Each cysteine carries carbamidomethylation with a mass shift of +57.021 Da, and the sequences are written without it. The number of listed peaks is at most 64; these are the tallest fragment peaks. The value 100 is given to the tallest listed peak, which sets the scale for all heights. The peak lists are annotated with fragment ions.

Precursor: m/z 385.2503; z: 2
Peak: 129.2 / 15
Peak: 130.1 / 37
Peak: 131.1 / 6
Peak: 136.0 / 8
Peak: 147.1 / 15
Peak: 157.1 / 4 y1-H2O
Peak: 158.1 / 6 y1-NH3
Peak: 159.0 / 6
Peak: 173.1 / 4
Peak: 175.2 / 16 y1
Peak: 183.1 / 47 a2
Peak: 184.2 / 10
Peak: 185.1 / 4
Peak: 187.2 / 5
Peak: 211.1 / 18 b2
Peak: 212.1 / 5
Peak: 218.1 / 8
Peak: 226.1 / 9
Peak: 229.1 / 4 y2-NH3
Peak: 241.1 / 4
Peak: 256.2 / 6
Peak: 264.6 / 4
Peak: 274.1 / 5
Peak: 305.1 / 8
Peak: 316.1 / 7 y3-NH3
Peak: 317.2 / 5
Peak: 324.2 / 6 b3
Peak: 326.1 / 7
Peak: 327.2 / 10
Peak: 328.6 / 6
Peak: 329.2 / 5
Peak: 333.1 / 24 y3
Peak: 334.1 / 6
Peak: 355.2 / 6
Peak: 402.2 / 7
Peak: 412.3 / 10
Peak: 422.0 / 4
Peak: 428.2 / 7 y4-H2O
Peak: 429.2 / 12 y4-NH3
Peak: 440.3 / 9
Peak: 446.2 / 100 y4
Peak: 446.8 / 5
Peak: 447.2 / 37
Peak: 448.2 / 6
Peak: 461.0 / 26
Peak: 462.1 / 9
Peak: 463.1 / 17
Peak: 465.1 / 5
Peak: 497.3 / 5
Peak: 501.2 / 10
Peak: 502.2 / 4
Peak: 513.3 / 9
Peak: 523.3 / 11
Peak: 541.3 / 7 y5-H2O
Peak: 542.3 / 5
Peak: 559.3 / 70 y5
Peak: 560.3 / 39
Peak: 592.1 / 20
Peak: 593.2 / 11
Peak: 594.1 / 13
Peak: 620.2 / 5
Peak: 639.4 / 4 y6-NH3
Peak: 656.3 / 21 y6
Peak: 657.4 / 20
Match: IPILSAR - confident, 99%
Modifications: none
Elemental formula: C35H64N10O9
Mass error: +0.4 ppm
Matched intensity: 42%
Bonds covered: 5 of 6
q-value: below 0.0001
From protein: Protein translocase subunit SecY (secY, Q110C5)
Neutral mass: 768.486 Da

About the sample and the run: Organism of origin: Trichodesmium erythraeum IMS101. Recorded for this sample: strain: IMS101. The digesting enzyme was trypsin. Source instrument: Orbitrap Fusion. The fragment scans are low resolution (about ±0.5 m/z).